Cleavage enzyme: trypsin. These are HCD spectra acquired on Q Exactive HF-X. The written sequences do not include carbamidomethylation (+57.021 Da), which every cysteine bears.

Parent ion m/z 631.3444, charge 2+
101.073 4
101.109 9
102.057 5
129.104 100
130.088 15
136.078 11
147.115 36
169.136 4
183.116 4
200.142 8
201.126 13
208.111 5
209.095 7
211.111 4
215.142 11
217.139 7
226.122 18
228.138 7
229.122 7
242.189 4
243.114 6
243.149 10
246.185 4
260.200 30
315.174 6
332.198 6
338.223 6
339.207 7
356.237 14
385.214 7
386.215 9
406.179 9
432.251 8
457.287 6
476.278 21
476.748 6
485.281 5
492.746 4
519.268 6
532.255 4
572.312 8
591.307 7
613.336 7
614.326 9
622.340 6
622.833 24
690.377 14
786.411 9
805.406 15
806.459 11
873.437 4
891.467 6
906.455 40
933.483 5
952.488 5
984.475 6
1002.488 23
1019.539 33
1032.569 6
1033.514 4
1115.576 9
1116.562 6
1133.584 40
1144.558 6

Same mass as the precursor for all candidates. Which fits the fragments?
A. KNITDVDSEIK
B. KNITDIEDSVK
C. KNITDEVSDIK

A, KNITDVDSEIK. b and y ions matched: 15 for A, 10 for B and 11 for C.

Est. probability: 0.99
Identified fragments: a1 (101.11), imm E (102.06), y1-18 (129.10), y1-17 (130.09), y1 (147.12), internal-NI-28 (200.14), internal-IT (215.14), b2-17 (226.12), internal-NI (228.14), y2-18 (242.19), b2 (243.15), y2 (260.20), b3-18 (338.22), b3-17 (339.21), b3 (356.24), b4 (457.29), y4 (476.28), b9-18^2 (492.75), b5 (572.31), y5 (591.31), precursor-18^2 (622.34), precursor-17^2 (622.83), y6 (690.38), b7 (786.41), y7 (805.41), b8 (873.44), y8 (906.46), b9-18 (984.48), b9 (1002.49), y9 (1019.54), b10 (1115.58), y10-17 (1116.56), y10 (1133.58)